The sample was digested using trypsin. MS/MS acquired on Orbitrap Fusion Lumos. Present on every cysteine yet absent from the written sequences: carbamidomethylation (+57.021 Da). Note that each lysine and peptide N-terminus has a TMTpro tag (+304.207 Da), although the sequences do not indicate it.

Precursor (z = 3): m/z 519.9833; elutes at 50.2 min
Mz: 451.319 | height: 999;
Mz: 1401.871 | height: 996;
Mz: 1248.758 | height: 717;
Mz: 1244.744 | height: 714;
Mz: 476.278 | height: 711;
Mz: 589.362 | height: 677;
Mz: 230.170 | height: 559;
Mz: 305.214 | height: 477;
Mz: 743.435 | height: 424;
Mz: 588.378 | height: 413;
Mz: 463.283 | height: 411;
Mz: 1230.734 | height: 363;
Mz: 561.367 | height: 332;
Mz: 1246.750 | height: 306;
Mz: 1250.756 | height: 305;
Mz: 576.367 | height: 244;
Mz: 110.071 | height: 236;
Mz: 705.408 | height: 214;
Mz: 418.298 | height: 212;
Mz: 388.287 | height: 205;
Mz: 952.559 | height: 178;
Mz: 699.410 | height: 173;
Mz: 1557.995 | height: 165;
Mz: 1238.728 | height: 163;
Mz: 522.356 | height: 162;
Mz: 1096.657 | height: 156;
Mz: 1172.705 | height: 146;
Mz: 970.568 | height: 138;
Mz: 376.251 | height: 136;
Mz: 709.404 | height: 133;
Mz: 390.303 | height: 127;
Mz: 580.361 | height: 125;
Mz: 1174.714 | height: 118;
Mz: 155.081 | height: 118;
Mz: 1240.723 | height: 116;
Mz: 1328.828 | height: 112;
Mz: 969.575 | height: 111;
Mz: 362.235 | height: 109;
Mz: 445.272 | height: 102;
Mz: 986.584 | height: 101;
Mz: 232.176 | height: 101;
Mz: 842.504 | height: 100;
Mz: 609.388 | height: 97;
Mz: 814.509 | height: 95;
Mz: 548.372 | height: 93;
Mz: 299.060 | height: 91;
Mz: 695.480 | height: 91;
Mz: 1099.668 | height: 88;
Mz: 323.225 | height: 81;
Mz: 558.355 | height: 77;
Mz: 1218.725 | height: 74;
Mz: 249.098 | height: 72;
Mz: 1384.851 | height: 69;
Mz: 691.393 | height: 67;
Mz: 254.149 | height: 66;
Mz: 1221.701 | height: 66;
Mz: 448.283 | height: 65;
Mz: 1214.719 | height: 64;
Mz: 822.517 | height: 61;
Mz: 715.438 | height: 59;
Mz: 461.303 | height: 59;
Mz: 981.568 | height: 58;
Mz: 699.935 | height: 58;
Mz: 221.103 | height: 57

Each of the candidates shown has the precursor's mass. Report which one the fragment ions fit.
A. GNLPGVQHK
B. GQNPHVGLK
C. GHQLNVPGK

GNLPGVQHK, option A.

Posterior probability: 99%
Assigned peaks:
110.071,H immonium
254.149,internal PGV
305.214,intact tag
362.235,b1
448.283,a2
451.319,y1
476.278,b2
561.367,a3
588.378,y2
589.362,b3
699.410,y3-NH3
715.438,a5
743.435,b5
814.509,a6
842.504,b6
952.559,b7-H2O
969.575,y6
970.568,b7